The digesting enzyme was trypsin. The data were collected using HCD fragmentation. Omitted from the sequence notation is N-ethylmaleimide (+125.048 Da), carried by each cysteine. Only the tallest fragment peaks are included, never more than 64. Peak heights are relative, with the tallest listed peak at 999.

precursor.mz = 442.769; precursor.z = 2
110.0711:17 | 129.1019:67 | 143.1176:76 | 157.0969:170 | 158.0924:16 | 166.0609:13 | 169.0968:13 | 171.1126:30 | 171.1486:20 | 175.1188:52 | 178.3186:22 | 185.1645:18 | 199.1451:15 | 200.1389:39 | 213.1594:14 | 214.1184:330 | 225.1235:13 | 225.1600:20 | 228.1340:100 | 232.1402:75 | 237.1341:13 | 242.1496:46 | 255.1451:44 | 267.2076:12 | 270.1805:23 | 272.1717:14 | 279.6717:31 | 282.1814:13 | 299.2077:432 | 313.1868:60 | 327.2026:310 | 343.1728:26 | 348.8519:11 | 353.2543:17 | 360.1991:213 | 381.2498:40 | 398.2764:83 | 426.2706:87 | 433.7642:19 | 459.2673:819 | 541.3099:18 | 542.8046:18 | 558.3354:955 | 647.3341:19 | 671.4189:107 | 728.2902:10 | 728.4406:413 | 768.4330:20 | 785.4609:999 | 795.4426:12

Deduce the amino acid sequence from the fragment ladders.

Taking the precursor at m/z 442.769 with its charge of 2+, we get a neutral mass of 883.523 Da.

y series, read from the C-terminus, beginning at water plus a proton (19.018):
y1 175.1188: +156.1010 = R
y2 232.1402: +57.0214 = G
y3 360.1991: +128.0589 = Q
y4 459.2673: +99.0682 = V
y5 558.3354: +99.0681 = V
y6 671.4189: +113.0835 = L/I
y7 728.4406: +57.0217 = G
y8 785.4609: +57.0203 = G
Step from the last y ion to MH+: 99.07 = V

Take a proton (1.007) as the start and read the b series from the N-terminus:
b? 157.0969: +156.0896 = perhaps R, or G + V (order unknown)
b? 214.1184: +57.0215 = G
b? 327.2026: +113.0842 = L/I
b? 426.2706: +99.0680 = V

The assignment is VGGLVVQGR, and calculation gives its mass as 883.524 Da. The ladders do not distinguish L from I.

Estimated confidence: very strong
Fragment annotation: 129.1019 a2, 143.1176 int GL-CO, 157.0969 b2, 158.0924 y1-NH3, 171.1126 int GL, 171.1486 int VV-CO, 175.1188 y1, 185.1645 int LV-CO, 199.1451 int VV, 200.1389 int VQ-CO, 213.1594 int LV, 214.1184 b3, 228.1340 int VQ, 232.1402 y2, 270.1805 int GLV, 279.6717 y5++, 299.2077 a4, 327.2026 b4, 343.1728 y3-NH3, 360.1991 y3, 398.2764 a5, 426.2706 b5, 433.7642 parent-H2O++, 459.2673 y4, 541.3099 y5-NH3, 558.3354 y5, 671.4189 y6, 728.4406 y7, 768.4330 y8-NH3, 785.4609 y8